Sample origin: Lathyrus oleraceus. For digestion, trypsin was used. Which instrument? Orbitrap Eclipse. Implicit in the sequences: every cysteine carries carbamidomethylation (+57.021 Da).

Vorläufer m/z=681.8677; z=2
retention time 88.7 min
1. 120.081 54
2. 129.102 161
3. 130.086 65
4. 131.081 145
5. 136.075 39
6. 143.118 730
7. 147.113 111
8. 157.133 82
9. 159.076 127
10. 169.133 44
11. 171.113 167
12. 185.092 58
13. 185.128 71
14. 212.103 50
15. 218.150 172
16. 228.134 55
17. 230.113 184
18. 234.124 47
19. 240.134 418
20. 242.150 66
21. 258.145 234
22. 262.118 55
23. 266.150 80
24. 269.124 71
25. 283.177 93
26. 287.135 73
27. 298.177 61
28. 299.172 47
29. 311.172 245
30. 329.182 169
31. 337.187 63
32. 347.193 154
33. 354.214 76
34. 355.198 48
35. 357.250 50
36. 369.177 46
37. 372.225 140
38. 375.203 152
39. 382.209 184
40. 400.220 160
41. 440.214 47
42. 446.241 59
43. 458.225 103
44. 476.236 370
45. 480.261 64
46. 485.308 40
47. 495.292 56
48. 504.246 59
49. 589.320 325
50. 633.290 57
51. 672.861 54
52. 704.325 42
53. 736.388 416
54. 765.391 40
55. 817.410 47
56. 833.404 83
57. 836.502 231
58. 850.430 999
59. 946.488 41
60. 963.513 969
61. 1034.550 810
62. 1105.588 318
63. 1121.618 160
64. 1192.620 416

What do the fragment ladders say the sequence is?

A precursor at m/z 681.8677 with charge 2+ means a neutral mass of 1361.721 Da.

Series: y; read from: C-terminus; start: water plus a proton (19.018):
y1 147.113: +128.095 = K
y2 218.150: +71.037 = A
y3 347.193: +129.043 = E
y4 476.236: +129.043 = E
y5 589.320: +113.084 = L/I
y6 736.388: +147.068 = F
y7 850.430: +114.042 = N
y8 963.513: +113.083 = L/I
y9 1034.550: +71.037 = A
y10 1105.588: +71.038 = A
y11 1192.620: +87.032 = S
Spacing between the final y ion and MH+: 170.11 = maybe A + V, or G + L/I; order not shown

In the b series, reading runs from the N-terminus and begins at a proton (1.007):
b2 171.113: +170.106 = maybe A + V, or G + L/I; order not shown
b3 258.145: +87.032 = S
b4 329.182: +71.037 = A
b5 400.220: +71.038 = A

The steps fix <gap 170.106>SAALNFLEEAK, where a mass stands for residues that they leave open. L = Leu or Ile.

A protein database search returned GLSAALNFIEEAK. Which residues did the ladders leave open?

Gap 170.106 -> GL (170.106)
Total: 1361.719 Da calculated, 1361.721 Da from the precursor.

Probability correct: 99%
Peaks accounted for: {"Imm-F": 120.081, "y1-H2O": 129.102, "y1-NH3": 130.086, "int SA-CO": 131.081, "a2": 143.118, "y1": 147.113, "int AL-CO": 157.133, "int SA": 159.076, "b2": 171.113, "int AL": 185.128, "int SAA-H2O": 212.103, "y2": 218.150, "int LN": 228.134, "int SAA": 230.113, "int NF-CO": 234.124, "b3-H2O": 240.134, "b3": 258.145, "int NF": 262.118, "int ALN": 299.172, "b4-H2O": 311.172, "b4": 329.182, "y3": 347.193, "a5": 372.225, "int LNF": 375.203, "b5-H2O": 382.209, "b5": 400.220, "int ALNF": 446.241, "y4-H2O": 458.225, "y4": 476.236, "b6-H2O": 495.292, "int NFIE": 504.246, "y5": 589.320, "prec-H2O++": 672.861, "y6": 736.388, "y7-NH3": 833.404, "y7": 850.430, "y8-NH3": 946.488, "y8": 963.513, "y9": 1034.550, "y10": 1105.588, "y11": 1192.620}